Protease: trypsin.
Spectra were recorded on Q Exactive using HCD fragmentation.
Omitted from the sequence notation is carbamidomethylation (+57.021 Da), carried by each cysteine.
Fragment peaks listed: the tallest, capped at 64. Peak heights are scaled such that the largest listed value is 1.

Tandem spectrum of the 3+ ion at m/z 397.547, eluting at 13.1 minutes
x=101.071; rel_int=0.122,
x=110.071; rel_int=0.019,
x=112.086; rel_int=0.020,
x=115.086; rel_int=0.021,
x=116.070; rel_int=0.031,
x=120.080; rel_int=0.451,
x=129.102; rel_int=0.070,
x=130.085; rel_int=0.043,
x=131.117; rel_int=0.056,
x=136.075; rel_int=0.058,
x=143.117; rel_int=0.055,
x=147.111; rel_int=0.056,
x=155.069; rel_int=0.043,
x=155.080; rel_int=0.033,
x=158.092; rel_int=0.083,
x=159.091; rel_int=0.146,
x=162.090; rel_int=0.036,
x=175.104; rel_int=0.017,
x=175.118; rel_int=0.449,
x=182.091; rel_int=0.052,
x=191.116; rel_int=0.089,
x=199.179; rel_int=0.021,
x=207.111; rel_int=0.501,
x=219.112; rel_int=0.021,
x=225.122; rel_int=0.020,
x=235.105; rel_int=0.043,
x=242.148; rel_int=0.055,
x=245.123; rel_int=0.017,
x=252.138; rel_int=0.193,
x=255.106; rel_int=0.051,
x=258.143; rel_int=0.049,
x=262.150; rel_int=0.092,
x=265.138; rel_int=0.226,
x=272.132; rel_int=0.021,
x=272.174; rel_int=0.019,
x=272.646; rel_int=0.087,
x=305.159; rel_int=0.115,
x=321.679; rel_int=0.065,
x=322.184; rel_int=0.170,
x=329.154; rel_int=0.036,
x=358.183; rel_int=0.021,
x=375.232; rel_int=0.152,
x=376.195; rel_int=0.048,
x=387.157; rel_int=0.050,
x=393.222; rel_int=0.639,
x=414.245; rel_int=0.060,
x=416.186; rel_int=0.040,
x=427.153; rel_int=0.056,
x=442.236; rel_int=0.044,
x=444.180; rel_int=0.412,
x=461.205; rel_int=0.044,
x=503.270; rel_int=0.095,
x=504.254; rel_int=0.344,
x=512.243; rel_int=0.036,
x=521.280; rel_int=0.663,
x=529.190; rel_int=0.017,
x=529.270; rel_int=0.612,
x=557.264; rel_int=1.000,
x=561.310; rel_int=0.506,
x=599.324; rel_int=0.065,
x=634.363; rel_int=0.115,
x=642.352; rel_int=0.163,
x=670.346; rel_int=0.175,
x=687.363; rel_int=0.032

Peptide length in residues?
Length: 10 residues.

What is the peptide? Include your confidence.
DRDGILQAFR [0.99]

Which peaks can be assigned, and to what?
175.118: y1; 322.184: y2; 393.222: y3; 521.280: y4; 634.363: y5; 272.132: b2; 387.157: b3; 444.180: b4; 557.264: b5; 670.346: b6; 158.092: y1-NH3; 305.159: y2-NH3; 376.195: y3-NH3; 503.270: y4-H2O; 504.254: y4-NH3; 255.106: b2-NH3; 427.153: b4-NH3; 416.186: a4; 529.270: a5; 642.352: a6; 191.116: int. AF-CO; 219.112: int. AF; 242.148: int. LQ; 329.154: int. RDG; 442.236: int. RDGI; 101.071: imm(Q); 112.086: imm(R-NH3); 120.080: imm(F)

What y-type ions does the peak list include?
y1, y2, y3, y4 and y5.

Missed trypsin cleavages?
The sequence shows 1: after R2.

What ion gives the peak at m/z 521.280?
Assignment for m/z 521.280: y4, i.e. the last 4 residues (QAFR), charge 1+.